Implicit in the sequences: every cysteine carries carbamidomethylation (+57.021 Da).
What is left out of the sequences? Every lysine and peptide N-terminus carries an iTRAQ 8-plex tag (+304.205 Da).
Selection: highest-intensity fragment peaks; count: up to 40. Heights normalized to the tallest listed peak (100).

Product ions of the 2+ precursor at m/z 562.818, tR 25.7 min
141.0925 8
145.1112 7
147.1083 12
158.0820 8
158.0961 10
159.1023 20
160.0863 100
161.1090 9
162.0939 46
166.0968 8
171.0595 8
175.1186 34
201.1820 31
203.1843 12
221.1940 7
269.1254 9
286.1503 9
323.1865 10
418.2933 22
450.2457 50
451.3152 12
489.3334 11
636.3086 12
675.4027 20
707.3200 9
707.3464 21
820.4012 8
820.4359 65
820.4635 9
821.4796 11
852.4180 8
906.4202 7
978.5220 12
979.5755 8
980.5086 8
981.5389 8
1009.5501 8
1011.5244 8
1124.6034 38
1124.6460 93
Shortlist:
* LAADFQR - 95%
Calculated mass: 1123.6293 Da | Matched intensity: 23% | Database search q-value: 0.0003 | Source protein: E3 UFM1-protein ligase 1 (Ufl1, Q8CCJ3) | Location: 11-17 | Organism: Mus musculus | Measured neutral mass: 1123.621 Da
Assignments: 175.1186 = y1, 286.1503 = y2-NH3, 418.2933 = b1, 450.2457 = y3, 489.3334 = b2, 636.3086 = y5, 675.4027 = b4, 707.3464 = y6

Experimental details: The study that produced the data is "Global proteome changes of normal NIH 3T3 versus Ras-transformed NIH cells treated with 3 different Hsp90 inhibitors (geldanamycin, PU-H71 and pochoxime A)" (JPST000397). The sample was prepared from Mus musculus. The sample: material: cultured fibroblast cells; time: 24 h treatment; medium: DMEM with 10% fetal bovine serum; mixed in run: normal NIH-3T3 and Ras-transformed NIH-3T3 cells treated with vehicle (DMSO), geldanamycin, PU-H71 or pochoxime A. Digestion protease: trypsin. Measurements were performed with TripleTOF 5600 as the instrument.